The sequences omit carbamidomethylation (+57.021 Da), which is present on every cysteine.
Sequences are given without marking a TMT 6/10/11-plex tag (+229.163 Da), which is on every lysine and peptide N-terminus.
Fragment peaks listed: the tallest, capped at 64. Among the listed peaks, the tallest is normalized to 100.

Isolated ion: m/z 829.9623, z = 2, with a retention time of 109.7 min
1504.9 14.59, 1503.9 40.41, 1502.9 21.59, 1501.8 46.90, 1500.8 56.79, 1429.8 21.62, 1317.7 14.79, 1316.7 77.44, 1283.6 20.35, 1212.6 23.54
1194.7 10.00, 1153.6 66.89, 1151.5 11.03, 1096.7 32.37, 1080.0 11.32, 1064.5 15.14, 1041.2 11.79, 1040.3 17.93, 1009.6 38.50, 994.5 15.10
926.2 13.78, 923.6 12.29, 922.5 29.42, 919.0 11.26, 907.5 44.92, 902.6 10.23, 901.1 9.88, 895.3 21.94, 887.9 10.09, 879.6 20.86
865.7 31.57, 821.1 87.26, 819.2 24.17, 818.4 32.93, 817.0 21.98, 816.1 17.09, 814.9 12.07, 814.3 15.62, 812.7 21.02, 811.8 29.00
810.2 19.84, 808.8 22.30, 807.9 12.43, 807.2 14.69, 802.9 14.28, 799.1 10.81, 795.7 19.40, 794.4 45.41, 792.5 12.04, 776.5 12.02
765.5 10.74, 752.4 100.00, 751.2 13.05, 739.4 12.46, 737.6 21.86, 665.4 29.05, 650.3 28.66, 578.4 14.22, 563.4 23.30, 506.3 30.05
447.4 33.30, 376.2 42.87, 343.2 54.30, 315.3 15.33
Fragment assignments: y1 +K at 376.2, y2 +A at 447.4, y3 +M at 578.4, y4 +S at 665.4, y5 +S at 752.4, y6 +I at 865.7, y7 +G at 922.5, y8 +S at 1009.6, y9 +S at 1096.7, y10 +G at 1153.6, y11 +Y at 1316.7, b1 +L at 343.2, b2 +Y at 506.3, b3 +G at 563.4, b4 +S at 650.3, b6 +SG at 794.4, b7 +I at 907.5, b8 +S at 994.5, b10 +SM at 1212.6, b11 +A at 1283.6, b6-H2O at 776.5, b10-H2O at 1194.7, a1 at 315.3, a7 at 879.6, p-H2O 2+ at 821.1, y7 isotope at 923.6, y11 isotope at 1317.7
Best match: LYGSSGISSMAK
Assignment confidence: 0.99
PTMs: only the fixed ones; Chemical formula: C67[13C]8H125N15[15N]2O22S; Mass error: -0.9 ppm; Intensity explained: 58%; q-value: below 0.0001

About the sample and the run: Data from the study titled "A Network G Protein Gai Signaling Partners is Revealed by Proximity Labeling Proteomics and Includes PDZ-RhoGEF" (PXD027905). In terms of species, the sample is from Homo sapiens. For digestion, trypsin was used. Peptides were fragmented with CID and the spectra were recorded on Orbitrap Fusion. MS2 resolution: low (0.5 m/z tolerance).